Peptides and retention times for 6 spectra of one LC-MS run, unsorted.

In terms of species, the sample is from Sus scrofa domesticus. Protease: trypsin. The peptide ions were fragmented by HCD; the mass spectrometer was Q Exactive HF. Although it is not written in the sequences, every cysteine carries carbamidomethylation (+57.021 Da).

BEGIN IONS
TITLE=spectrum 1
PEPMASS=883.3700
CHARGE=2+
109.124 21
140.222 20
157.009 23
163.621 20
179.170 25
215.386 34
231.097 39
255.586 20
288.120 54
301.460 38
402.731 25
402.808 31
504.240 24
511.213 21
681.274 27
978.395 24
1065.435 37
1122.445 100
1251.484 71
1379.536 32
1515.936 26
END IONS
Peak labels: 231.097 -> b2, 288.120 -> b3, 504.240 -> y4, 681.274 -> y12-H2O++, 978.395 -> y8, 1065.435 -> y9, 1122.445 -> y10, 1251.484 -> y11, 1379.536 -> y12
Possible sequences:
1. TEGVQEGSQCADEEAR (secure)
RT: 41.7 min

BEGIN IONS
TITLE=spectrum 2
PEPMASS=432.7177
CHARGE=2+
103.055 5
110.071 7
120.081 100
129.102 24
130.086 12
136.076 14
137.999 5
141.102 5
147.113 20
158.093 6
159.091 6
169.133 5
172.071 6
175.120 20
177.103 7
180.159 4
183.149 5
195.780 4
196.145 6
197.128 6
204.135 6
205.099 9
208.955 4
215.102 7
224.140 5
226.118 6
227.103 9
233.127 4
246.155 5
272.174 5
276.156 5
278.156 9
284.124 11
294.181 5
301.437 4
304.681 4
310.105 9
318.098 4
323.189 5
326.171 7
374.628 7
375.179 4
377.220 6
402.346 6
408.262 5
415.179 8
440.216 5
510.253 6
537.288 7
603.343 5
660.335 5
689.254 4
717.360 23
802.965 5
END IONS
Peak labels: 120.081 -> F immonium, 129.102 -> y1-H2O, 130.086 -> y1-NH3, 147.113 -> y1, 177.103 -> a2, 205.099 -> b2, 278.156 -> y2, 284.124 -> GPE internal, 326.171 -> PEV internal, 377.220 -> y3, 660.335 -> y6, 717.360 -> y7
Possible sequences:
1. FGGPEVMK (secure)
RT: 58.2 min

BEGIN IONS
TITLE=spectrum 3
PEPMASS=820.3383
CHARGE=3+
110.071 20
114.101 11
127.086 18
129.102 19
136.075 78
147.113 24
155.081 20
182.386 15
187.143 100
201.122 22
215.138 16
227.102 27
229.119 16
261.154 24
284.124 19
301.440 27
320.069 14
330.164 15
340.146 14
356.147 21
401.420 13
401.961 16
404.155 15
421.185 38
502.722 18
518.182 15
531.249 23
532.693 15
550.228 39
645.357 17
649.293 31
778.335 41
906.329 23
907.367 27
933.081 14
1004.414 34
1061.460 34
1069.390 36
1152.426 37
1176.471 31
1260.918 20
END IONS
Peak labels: 110.071 -> H immonium, 129.102 -> y1-H2O, 136.075 -> Y immonium, 147.113 -> y1, 155.081 -> b2-H2O, 187.143 -> TL-CO internal, 201.122 -> LD-CO internal, 215.138 -> TL internal, 227.102 -> PE internal, 229.119 -> LD internal, 261.154 -> y2, 284.124 -> GPE internal, 330.164 -> TLD internal, 404.155 -> y3-NH3, 421.185 -> y3, 502.722 -> y8++, 518.182 -> YGCH internal, 550.228 -> y4, 649.293 -> y5, 778.335 -> y6, 906.329 -> b8, 907.367 -> y7, 1004.414 -> y8, 1061.460 -> y9, 1069.390 -> b9, 1152.426 -> b10-H2O, 1176.471 -> y10
Possible sequences:
1. ATYGCHDTYTLDGPEEVECNK (secure)
RT: 72.9 min

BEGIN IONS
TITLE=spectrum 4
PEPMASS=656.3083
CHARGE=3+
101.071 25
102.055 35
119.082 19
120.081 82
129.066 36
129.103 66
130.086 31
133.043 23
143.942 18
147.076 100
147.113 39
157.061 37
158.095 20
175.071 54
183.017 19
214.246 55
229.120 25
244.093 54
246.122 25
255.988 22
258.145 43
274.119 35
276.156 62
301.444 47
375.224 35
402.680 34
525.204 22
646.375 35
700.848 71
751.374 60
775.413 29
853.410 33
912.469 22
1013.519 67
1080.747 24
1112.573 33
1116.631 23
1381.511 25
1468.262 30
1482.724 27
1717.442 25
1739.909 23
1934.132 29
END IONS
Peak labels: 101.071 -> Q immonium, 102.055 -> E immonium, 120.081 -> F immonium, 129.103 -> y1-H2O, 130.086 -> y1-NH3, 133.043 -> C(cam) immonium, 147.076 -> a2, 147.113 -> y1, 157.061 -> b2-H2O, 175.071 -> b2, 229.120 -> VE internal, 244.093 -> b3-H2O, 258.145 -> y2-H2O, 276.156 -> y2, 375.224 -> y3, 646.375 -> y6, 700.848 -> y12++, 751.374 -> y13++, 775.413 -> y7, 853.410 -> y15++, 912.469 -> y8, 1013.519 -> y9, 1112.573 -> y10
Possible sequences:
1. SSSGFTCQVTHEGTIVEK (secure)
RT: 65.2 min

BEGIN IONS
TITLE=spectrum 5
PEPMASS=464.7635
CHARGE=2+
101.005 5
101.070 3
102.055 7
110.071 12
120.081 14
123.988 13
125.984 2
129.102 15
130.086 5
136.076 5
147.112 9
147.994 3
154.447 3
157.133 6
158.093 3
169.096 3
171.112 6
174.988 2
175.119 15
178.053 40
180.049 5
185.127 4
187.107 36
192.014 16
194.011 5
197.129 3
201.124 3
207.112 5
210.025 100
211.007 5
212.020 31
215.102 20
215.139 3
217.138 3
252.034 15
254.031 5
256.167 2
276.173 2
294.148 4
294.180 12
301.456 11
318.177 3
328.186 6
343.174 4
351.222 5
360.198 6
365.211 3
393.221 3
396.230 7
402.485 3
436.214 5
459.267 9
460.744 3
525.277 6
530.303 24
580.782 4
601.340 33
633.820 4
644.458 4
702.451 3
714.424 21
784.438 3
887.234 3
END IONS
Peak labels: 101.070 -> Q immonium, 158.093 -> y1-NH3, 175.119 -> y1, 187.107 -> a2, 215.102 -> b2, 256.167 -> LAA internal, 328.186 -> b3, 343.174 -> y3-NH3, 360.198 -> y3, 459.267 -> y4, 530.303 -> y5, 601.340 -> y6, 714.424 -> y7
Possible sequences:
1. DVLAAVGQR (secure)
RT: 71.1 min

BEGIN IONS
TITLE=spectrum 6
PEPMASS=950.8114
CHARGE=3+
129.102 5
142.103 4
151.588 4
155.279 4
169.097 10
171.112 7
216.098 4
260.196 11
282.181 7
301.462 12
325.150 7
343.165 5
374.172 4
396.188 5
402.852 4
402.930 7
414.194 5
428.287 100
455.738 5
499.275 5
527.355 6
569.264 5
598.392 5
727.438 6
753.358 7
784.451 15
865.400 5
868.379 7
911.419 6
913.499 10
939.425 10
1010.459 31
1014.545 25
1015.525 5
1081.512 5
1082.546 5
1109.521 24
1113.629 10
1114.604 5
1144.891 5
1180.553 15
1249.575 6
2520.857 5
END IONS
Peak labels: 129.102 -> y1-H2O, 169.097 -> PA internal, 171.112 -> AV internal, 216.098 -> SQ internal, 260.196 -> y2, 282.181 -> PAL internal, 374.172 -> b3, 428.287 -> y4, 527.355 -> y5, 598.392 -> y6, 727.438 -> y7, 753.358 -> b6, 784.451 -> y8, 868.379 -> b7, 913.499 -> y9, 939.425 -> b8, 1010.459 -> b9, 1014.545 -> y10, 1109.521 -> b10, 1180.553 -> b11, 1249.575 -> b12-H2O
Possible sequences:
1. IMEIHEDAAVASGPTSQVTEGEAVPALK (secure)
RT: 98.2 min